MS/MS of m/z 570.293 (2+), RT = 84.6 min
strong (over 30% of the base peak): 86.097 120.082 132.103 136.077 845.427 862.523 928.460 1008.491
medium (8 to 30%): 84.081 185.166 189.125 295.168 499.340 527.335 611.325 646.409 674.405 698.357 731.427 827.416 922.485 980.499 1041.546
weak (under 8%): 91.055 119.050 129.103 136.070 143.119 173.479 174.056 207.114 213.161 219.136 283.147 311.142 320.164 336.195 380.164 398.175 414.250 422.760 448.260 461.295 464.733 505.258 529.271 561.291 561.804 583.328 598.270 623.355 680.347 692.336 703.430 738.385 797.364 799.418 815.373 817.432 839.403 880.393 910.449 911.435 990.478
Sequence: KTAFYSFYL (99%)
Modified residues: none; Chemical formula: C58H78N10O14; Theoretical neutral mass: 1138.5699 Da; Share of listed intensity explained: 65%; Bond coverage: 7 of 8; Organism: Homo sapiens; Precursor neutral mass: 1138.571 Da; Order taken from the database: K1-T2
Labelled peaks: 84.08 Imm-K-NH3, 86.10 Imm-L/I, 120.08 Imm-F, 132.10 y1, 136.08 Imm-Y, 283.15 internal-FY-CO, 295.17 y2, 311.14 internal-FY, 320.16 internal-TAF, 380.16 internal-FYS-H2O, 398.18 internal-FYS, 448.26 b4, 529.27 y4, 561.29 prec-H2O²⁺, 583.33 a5, 611.33 b5, 680.35 b6-H2O, 692.34 y5, 698.36 b6, 817.43 a7, 827.42 b7-H2O, 839.40 y6, 845.43 b7, 910.45 y7, 980.50 a8, 990.48 b8-H2O, 1008.49 b8

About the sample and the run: Derived from Homo sapiens. Sample details: run type: fraction series; strain: SK-N-MC expressing HLA-A*02:01; material: cells; health: Ewing sarcoma; treatment: untreated; extract: HLA class I peptides (bb7.2 immunoprecipitation); fraction: 6. No protease digestion was performed before the peptides were measured. Measurements were performed with Orbitrap Fusion as the instrument.